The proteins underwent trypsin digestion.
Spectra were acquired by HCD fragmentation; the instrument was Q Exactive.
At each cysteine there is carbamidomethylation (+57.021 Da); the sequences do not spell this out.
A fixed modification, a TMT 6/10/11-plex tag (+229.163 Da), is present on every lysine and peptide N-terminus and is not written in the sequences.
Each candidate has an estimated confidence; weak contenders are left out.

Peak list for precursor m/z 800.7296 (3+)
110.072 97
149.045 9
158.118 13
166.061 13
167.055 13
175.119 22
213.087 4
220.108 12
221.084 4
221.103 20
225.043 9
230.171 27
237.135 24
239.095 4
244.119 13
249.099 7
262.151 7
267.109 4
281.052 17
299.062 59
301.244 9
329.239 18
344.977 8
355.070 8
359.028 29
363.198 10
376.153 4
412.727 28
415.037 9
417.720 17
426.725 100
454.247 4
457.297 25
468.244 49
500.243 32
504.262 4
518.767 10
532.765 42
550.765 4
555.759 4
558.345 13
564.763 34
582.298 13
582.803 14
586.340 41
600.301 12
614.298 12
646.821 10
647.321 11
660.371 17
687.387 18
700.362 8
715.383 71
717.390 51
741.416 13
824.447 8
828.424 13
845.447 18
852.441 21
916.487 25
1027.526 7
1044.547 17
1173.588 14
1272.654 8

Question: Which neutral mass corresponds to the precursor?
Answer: Applying (m/z − 1.00728) × 3 yields 2399.167 Da.

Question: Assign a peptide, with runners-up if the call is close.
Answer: VQEEHM[Oxidation]EVEQAQGPSLTSR
Match confidence: 0.99

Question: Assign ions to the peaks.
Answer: immonium H (110.072); y1 (175.119); cleaved tag (230.171); internal EH-H2O (249.099); y2 (262.151); internal EH (267.109); a1 (301.244); b1 (329.239); y3 (363.198); internal M[Oxidation]EV (376.153); b5-H2O^2 (417.720); b5^2 (426.725); b2 (457.297); b6^2 (500.243); b7-H2O^2 (555.759); a3 (558.345); b7^2 (564.763); b3 (586.340); b8^2 (614.298); y6 (660.371); a4 (687.387); y7-NH3 (700.362); b4 (715.383); y7 (717.390); a5 (824.447); y8-NH3 (828.424); y8 (845.447); b5 (852.441); y9 (916.487); y10-NH3 (1027.526); y10 (1044.547); y11 (1173.588); y12 (1272.654)

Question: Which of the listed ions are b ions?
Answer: b1, b2, b3, b4, b5, b6, b7 and b8.

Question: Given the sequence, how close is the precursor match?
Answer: Theory gives m/z 800.7269; the error is then +3.3 ppm.

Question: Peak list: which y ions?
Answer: y1, y2, y3, y6, y7, y8, y9, y10, y11 and y12.

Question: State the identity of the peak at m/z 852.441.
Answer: What appears at m/z 852.441 is b5, namely the first 5 residues (VQEEH), charge 1+.